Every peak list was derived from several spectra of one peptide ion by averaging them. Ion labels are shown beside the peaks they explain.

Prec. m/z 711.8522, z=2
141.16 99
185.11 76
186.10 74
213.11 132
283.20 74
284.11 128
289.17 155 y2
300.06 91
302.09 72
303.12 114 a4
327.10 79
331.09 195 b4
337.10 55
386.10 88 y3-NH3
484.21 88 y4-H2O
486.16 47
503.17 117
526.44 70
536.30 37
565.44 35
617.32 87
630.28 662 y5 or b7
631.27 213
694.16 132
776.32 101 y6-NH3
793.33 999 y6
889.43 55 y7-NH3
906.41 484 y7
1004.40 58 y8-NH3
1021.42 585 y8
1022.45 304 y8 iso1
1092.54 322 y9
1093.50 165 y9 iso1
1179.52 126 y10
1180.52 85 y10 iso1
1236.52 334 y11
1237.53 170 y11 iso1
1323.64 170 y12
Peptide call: VSGSADLYQVNNR [99%]
Modified residues: none
Molecular formula: C59H95N19O22
Calculated monoisotopic mass: 1421.6899 Da
Share of listed intensity explained: 76%
Order not shown by the fragments: Y8-N11, N12-R13

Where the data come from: The sample comes from Zea mays. Fragment ions were generated by HCD. Fragments were measured at unit resolution, so match them within 0.5 m/z.